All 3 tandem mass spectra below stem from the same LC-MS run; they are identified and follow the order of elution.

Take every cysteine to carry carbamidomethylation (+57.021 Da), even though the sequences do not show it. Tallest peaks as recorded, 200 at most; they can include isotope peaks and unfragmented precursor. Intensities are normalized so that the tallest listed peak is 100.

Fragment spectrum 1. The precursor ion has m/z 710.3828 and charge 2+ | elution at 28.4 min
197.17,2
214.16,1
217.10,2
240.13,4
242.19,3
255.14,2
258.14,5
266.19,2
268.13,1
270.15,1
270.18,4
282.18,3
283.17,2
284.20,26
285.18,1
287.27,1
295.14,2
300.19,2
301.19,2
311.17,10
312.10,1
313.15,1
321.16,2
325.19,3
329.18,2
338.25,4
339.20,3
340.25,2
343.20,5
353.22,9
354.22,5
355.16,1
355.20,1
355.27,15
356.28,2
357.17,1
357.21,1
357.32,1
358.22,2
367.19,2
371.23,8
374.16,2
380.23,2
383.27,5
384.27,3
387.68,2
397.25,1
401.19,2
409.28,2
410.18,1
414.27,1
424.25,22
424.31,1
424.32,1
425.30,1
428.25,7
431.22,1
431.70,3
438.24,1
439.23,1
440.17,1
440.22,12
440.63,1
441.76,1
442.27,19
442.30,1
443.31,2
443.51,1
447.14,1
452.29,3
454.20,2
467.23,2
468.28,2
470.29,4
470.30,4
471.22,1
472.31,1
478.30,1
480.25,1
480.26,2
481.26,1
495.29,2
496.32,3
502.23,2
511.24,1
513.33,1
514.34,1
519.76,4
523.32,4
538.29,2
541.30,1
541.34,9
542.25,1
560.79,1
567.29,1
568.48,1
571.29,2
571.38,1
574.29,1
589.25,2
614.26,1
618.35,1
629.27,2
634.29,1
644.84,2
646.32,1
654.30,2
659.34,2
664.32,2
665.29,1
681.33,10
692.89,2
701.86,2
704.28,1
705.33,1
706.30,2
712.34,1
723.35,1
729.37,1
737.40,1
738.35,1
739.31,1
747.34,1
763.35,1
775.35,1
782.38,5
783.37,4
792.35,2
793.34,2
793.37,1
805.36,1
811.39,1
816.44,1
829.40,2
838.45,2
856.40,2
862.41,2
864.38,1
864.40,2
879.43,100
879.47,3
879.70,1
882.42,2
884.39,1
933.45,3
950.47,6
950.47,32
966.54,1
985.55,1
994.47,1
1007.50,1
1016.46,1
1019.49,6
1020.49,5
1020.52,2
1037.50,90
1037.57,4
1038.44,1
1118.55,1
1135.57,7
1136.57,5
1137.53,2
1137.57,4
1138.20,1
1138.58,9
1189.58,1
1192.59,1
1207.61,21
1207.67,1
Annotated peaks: 480.26 y(4); 567.29 y(5); 681.33 y(6); 782.38 y(7); 879.43 y(8); 440.22 y(8)^2; 950.47 y(9); 1037.50 y(10); 1207.61 y(12); 284.20 b(3); 383.27 b(4); 470.30 b(5); 541.34 b(6); 862.41 y(8)-17; 431.22 y(8)-18^2; 431.70 y(8)-17^2; 933.45 y(9)-17; 467.23 y(9)-17^2; 1019.49 y(10)-18; 1118.55 y(11)-18; 1189.58 y(12)-18; 644.84 y(13)-18^2; 266.19 b(3)-18; 452.29 b(5)-18; 523.32 b(6)-18; 355.27 a(4); 442.30 a(5); 701.86 precursor-17^2; 258.14 internal AVS; 270.15 internal APT; 270.18 internal VAV; 329.18 internal AVSA; 355.20 internal VSAP; 357.21 internal VAVS; 471.22 internal PTNSA; 1020.49 y(10)-18 iso1
Shortlist:
- LVAVSAPTNSAYAR (almost certain)
PTMs: none; Molecular formula: C62H102N18O20; Order taken from the database: L1-V2, A11-R14

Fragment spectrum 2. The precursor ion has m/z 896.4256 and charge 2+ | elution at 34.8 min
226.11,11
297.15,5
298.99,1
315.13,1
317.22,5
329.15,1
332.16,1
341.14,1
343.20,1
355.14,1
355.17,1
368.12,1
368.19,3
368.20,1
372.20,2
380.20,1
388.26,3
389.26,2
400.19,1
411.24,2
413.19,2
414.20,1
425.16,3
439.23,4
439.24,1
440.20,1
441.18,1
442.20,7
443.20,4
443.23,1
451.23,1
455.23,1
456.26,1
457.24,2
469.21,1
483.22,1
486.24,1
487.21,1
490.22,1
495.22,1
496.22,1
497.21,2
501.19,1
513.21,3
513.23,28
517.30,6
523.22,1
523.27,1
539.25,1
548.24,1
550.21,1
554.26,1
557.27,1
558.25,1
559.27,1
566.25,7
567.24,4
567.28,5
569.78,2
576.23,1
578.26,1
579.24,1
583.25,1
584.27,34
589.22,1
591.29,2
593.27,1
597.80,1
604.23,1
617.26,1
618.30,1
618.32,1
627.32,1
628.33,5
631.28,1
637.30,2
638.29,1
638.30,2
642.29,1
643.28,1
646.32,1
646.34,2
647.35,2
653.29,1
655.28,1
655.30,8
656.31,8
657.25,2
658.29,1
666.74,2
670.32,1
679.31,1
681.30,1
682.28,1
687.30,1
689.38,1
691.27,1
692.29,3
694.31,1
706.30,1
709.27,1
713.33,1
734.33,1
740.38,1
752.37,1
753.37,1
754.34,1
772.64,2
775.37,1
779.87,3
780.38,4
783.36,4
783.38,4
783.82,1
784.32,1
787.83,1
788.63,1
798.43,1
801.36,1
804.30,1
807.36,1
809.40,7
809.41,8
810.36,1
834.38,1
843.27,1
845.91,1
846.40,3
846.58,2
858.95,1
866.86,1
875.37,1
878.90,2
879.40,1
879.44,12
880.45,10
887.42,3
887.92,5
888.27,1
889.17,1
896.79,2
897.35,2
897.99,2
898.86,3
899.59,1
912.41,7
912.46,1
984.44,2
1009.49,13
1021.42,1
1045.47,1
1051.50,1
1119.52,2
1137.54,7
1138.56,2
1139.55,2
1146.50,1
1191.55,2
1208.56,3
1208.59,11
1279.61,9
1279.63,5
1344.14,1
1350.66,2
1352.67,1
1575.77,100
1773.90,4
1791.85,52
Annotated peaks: 317.22 y(3); 388.26 y(4); 517.30 y(5); 646.34 y(6); 809.41 y(7); 1009.49 y(9); 1137.54 y(10); 1208.59 y(11); 1279.61 y(12); 1350.66 y(13); 1575.77 y(15); 845.91 y(16)^2; 442.20 b(4); 513.23 b(5); 584.27 b(6); 655.30 b(7); 783.36 b(8); 912.41 b(9); 1146.50 b(11); 628.33 y(6)-18; 1119.52 y(10)-18; 1191.55 y(11)-17; 779.87 y(15)-17^2; 425.16 b(4)-17; 495.22 b(5)-18; 566.25 b(6)-18; 567.24 b(6)-17; 637.30 b(7)-18; 638.29 b(7)-17; 887.42 precursor-18^2; 887.92 precursor-17^2; 1791.85 precursor; 329.15 internal AQE; 439.23 internal PQAAA; 443.20 b(4) iso1; 638.30 b(7)-18 iso1
Shortlist:
- TDPQAAAQEAYEEAGLK (almost certain)
PTMs: none; Molecular formula: C76H118N20O30; Order taken from the database: P3-Q4, G15-K17

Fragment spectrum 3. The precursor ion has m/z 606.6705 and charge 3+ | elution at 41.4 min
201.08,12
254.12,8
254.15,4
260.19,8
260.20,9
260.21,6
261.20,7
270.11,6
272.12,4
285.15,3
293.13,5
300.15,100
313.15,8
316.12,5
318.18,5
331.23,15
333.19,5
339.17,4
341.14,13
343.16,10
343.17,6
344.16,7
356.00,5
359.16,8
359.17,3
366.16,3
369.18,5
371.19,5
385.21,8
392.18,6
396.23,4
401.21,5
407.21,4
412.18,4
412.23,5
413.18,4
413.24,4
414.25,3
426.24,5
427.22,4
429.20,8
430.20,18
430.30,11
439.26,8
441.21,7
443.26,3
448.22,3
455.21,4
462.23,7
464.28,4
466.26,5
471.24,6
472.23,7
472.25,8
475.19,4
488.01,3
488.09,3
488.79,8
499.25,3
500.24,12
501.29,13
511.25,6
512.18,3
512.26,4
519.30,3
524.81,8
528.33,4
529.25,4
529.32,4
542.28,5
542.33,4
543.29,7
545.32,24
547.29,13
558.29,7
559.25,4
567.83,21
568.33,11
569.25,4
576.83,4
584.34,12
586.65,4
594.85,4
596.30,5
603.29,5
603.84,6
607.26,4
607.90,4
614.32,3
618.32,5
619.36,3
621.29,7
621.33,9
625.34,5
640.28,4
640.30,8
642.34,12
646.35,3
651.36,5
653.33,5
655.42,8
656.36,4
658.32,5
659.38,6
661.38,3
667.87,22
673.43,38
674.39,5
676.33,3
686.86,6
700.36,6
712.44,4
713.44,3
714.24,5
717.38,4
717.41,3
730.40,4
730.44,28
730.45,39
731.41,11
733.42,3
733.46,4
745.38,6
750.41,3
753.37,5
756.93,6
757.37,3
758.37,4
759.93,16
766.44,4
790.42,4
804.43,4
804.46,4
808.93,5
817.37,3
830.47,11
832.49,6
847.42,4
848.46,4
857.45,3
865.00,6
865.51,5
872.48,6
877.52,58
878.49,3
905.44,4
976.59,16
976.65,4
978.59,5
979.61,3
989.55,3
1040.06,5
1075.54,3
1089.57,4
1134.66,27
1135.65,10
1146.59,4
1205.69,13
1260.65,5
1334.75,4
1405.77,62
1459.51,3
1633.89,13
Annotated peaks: 260.20 y(2); 331.23 y(3); 430.30 y(4); 545.32 y(5); 673.43 y(6); 730.45 y(7); 877.52 y(8); 439.26 y(8)^2; 976.59 y(9); 488.79 y(9)^2; 1134.66 y(11); 567.83 y(11)^2; 1205.69 y(12); 1334.75 y(13); 667.87 y(13)^2; 1405.77 y(14); 759.93 y(15)^2; 1633.89 y(16); 300.15 b(3); 413.24 b(4); 655.42 y(6)-18; 712.44 y(7)-18; 808.93 y(16)-17^2; 865.00 y(17)-18^2; 466.26 b(5)-18; 753.37 b(8)-18; 254.12 internal AEA-18; 272.12 internal AEA; 359.16 internal AEAS; 385.21 internal IAEA; 429.20 internal DIAE; 448.22 internal FGKD; 1135.65 y(11) iso1
Shortlist:
- ALDIAEASAVFGKDVALK (almost certain)
PTMs: none; Molecular formula: C82H136N20O26; Order taken from the database: A1-L2, S8-A9, L17-K18

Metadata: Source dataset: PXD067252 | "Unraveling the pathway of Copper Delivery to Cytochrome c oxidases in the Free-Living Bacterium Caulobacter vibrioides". The analysed material came from Caulobacter vibrioides NA1000. The sample: strain: NA1000; material: whole cells. Protein digestion was performed with trypsin. MS/MS acquired on timsTOF Pro.